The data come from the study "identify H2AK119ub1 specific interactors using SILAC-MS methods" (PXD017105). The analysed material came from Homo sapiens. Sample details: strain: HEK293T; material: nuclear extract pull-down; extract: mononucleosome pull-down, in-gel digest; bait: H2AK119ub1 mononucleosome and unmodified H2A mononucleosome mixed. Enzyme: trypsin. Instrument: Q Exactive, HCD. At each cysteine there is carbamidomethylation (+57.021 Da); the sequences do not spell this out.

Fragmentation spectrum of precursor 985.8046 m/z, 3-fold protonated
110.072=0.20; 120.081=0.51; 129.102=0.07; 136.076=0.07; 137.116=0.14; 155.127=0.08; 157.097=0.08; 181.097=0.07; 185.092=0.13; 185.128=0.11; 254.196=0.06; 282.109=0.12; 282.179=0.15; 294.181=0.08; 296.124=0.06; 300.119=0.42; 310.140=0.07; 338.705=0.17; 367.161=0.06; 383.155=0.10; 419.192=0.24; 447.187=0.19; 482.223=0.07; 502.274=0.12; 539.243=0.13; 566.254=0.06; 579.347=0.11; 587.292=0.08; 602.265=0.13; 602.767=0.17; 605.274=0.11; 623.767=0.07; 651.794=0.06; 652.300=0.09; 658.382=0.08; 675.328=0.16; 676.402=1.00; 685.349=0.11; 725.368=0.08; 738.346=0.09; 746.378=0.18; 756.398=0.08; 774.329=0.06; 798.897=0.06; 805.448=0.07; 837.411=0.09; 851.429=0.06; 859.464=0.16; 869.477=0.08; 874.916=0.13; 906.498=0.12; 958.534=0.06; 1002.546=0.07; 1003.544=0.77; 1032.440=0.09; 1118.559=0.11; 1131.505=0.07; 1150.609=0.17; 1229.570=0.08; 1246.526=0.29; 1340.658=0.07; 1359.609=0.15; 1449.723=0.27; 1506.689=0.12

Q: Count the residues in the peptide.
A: Residues: 26.

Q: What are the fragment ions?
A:
* 120.081 = Imm-F
* 157.097 = int. PS-CO
* 185.092 = int. PS
* 185.128 = y1
* 282.109 = int. PSD-H2O
* 282.179 = y2
* 300.119 = int. PSD
* 338.705 = y6++
* 447.187 = int. FPSD
* 502.274 = y9++
* 566.254 = b10++
* 579.347 = y5
* 587.292 = b5
* 623.767 = b11++
* 658.382 = y6-H2O
* 676.402 = y6
* 725.368 = y13++
* 798.897 = y14++
* 805.448 = y7
* 906.498 = y8
* 1003.544 = y9
* 1032.440 = b9
* 1131.505 = b10
* 1150.609 = y10
* 1246.526 = b11
* 1359.609 = b12
* 1449.723 = y13
* 1506.689 = b13

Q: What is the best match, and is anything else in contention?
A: K[+8.0142]TSFDQDSDVDIFPSDFPTEPPSLPR[+10.0083]
Conf.: 99%
Next best: none

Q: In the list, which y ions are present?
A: y1, y2, y5, y6, y7, y8, y9, y10, y13 and y14.

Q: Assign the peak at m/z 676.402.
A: The identity of the m/z 676.402 peak is y6: the last 6 residues (PPSLPR), charge 1+.

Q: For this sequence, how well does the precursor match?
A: The expected m/z is 985.8053, making the error -0.7 ppm.

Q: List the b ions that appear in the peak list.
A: b5, b9, b10, b11, b12 and b13.